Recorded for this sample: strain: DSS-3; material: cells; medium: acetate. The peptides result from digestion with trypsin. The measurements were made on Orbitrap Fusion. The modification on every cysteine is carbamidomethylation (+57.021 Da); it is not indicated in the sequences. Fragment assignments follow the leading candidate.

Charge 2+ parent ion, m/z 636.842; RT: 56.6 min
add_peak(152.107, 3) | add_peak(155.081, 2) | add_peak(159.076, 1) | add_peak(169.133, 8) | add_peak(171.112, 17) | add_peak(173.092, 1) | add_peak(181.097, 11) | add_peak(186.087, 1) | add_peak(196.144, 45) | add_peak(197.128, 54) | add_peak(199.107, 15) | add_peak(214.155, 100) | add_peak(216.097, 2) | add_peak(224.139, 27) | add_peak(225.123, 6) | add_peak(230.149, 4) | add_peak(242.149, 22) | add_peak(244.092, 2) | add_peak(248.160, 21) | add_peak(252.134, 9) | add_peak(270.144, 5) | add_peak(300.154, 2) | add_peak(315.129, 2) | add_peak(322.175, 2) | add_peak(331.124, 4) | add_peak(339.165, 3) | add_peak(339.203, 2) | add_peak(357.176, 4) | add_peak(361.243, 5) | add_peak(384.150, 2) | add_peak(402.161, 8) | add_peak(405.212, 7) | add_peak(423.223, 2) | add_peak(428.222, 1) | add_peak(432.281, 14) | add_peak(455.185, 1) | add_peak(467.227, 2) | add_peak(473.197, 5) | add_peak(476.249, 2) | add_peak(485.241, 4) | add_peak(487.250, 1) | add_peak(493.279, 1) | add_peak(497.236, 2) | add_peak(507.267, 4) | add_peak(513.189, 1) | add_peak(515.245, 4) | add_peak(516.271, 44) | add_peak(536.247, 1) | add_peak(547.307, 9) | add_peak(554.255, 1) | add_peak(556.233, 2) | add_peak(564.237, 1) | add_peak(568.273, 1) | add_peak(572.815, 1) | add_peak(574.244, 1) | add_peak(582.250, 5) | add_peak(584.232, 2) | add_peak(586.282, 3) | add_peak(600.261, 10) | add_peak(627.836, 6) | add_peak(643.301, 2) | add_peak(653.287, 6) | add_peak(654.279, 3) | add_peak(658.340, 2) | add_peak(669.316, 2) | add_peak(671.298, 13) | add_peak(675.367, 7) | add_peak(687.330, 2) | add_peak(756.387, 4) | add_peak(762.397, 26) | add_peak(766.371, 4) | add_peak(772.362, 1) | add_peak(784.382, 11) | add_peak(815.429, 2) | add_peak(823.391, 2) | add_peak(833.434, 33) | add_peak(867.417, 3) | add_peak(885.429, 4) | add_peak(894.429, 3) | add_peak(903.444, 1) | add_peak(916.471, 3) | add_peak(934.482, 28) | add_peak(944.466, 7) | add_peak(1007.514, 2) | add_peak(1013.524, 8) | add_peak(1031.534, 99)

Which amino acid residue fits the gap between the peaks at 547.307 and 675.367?
The distance between the peaks is 128.060, which fits the residue mass of glutamine (Q), 128.059.

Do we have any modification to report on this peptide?
The answer is no.

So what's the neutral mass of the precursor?
(m/z − 1.00728) × 2 = 1271.669 Da.

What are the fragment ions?
214.155	a2+
1031.534	y10+
516.271	y10++
833.434	y8+
934.482	y9+
224.139	b2-H2O+
762.397	y7+
242.149	b2+
248.160	y2+
171.112	int. PT-CO
199.107	int. PT
432.281	y4+
181.097	int. PT-H2O
600.261	int. PTASQD
547.307	y5+
252.134	int. PTA-H2O
402.161	int. ASQD
1013.524	y10-H2O+
675.367	y6+
627.836	prec-H2O++
225.123	b2-NH3+
361.243	y3+
270.144	int. PTA
507.267	y10-H2O++
230.149	y2-H2O+
357.176	int. PTAS
331.124	int. SQD
916.471	y9-H2O+
894.429	b9-H2O+
823.391	b8-H2O+
315.129	int. QDA
339.203	b3+
322.175	b3-NH3+
658.340	y6-NH3+
1007.514	b10-H2O+
423.223	b4-NH3+
300.154	int. DAI
815.429	y8-H2O+
216.097	int. SQ
155.081	int. TA-H2O
244.092	int. QD
173.092	int. TA
572.815	y11++
493.279	b5-H2O+
159.076	int. AS

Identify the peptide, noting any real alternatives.
- QLPTASQDAITK (confidence 99%)

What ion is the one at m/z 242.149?
The peak at m/z 242.149 belongs to b2+, i.e. the first 2 residues (QL), charge 1+.

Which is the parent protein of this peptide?
SPFH domain/band 7 family protein (SPO2617, Q5LQ79, Ruegeria pomeroyi), residues 76 to 87.

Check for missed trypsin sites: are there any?
No missed sites.